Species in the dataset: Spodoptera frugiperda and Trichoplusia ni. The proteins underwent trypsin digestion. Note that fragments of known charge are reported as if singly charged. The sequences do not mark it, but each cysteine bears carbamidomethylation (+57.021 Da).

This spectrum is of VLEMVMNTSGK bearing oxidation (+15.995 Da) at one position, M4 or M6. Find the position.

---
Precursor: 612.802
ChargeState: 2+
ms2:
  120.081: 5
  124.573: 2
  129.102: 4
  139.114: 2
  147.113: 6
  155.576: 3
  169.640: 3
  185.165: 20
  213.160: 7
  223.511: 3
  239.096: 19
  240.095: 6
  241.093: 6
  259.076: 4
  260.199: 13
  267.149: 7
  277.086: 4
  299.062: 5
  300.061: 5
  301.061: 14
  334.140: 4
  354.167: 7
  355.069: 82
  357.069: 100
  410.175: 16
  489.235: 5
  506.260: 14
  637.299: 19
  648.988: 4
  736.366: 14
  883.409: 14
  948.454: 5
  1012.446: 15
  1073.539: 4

The site is M4: VLEM(ox)VMNTSGK. On the basis of y6 at 637.299 and y7 at 736.366, the site that fits is M4, not M6.

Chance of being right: 99%
Peak labels: 147.113 y1; 506.260 y5; 637.299 y6; 736.366 y7; 883.409 y8; 1012.446 y9; 213.160 b2; 489.235 b4; 129.102 y1-H2O; 185.165 a2